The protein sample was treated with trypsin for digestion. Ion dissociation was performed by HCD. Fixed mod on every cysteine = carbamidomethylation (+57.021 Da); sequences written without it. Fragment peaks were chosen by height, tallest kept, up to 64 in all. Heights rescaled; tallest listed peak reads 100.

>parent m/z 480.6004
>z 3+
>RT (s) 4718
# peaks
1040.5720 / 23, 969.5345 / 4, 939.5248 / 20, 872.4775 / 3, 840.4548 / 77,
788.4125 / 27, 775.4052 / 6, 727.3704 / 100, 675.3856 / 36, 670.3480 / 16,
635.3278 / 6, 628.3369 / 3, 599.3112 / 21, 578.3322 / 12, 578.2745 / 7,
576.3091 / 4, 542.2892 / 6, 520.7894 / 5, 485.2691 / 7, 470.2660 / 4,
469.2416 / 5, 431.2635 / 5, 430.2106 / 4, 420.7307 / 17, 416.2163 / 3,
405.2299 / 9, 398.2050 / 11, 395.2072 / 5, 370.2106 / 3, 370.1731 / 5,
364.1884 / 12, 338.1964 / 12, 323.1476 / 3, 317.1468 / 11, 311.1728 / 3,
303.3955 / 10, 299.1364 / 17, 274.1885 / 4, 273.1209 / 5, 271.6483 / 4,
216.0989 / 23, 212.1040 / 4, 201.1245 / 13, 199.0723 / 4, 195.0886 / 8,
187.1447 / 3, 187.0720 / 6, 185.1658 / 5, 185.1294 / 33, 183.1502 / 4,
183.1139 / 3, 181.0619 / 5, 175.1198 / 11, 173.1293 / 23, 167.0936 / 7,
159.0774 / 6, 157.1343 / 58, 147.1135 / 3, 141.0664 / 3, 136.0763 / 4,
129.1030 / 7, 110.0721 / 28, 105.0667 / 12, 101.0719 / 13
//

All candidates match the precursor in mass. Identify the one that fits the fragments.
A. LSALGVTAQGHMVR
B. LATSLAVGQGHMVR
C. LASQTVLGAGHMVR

C

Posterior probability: 0.99
Explained peaks: 175.1198: y1 +R, 274.1885: y2 +V, 405.2299: y3 +M, 542.2892: y4 +H, 271.6483: y4^2, 599.3112: y5 +G, 670.3480: y6 +A, 727.3704: y7 +G, 364.1884: y7^2, 840.4548: y8 +L, 420.7307: y8^2, 939.5248: y9 +V, 470.2660: y9^2, 1040.5720: y10 +T, 520.7894: y10^2, 628.3369: y12^2 +SQ, 185.1294: b2 +LA, 576.3091: y11-NH3^2, 157.1343: a2, 141.0664: int AS-H2O, 159.0774: int AS, 167.0936: int GH-CO, 173.1293: int TV-CO, 183.1139: int TV-H2O, 195.0886: int GH, 201.1245: int TV, 216.0989: int SQ, 299.1364: int SQT-H2O, 317.1468: int SQT, 323.1476: int GAGH, 416.2163: int SQTV, 101.0719: Imm-Q, 110.0721: Imm-H